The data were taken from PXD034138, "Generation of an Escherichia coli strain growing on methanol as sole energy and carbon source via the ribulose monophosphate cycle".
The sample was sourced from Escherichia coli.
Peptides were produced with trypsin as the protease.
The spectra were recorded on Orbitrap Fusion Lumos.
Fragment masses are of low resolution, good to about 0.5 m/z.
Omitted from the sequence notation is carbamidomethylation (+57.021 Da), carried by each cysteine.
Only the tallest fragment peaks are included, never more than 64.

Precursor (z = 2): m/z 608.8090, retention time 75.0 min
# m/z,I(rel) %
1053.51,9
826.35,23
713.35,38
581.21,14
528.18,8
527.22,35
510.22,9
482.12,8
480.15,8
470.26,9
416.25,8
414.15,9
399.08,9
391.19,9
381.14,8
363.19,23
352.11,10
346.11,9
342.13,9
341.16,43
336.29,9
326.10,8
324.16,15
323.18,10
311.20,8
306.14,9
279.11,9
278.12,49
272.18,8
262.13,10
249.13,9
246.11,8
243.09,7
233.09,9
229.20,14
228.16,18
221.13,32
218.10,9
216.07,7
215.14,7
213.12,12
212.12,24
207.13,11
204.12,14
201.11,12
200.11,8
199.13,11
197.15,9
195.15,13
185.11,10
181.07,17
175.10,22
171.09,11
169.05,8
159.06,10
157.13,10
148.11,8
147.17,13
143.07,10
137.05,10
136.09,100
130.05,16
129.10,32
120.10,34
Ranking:
* YGGLLWGEHGK (99%)
Chemical formula: C57H81N15O15
Explained intensity: 39%
Cleavages seen: 10 of 10
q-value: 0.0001
Protein: D-2-hydroxyglutarate dehydrogenase (ydiJ, P77748)
Position in protein: 492-502
Measured neutral mass: 1215.603 Da
Peak annotations: 147.17 -> y(1), 204.12 -> y(2), 341.16 -> y(3), 470.26 -> y(4), 527.22 -> y(5), 713.35 -> y(6), 826.35 -> y(7), 1053.51 -> y(10), 221.13 -> b(2), 278.12 -> b(3), 391.19 -> b(4), 129.10 -> y(1)-H2O, 323.18 -> y(3)-H2O, 324.16 -> y(3)-NH3, 510.22 -> y(5)-NH3, 363.19 -> a(4), 159.06 -> imm(W), 528.18 -> y(5) M+1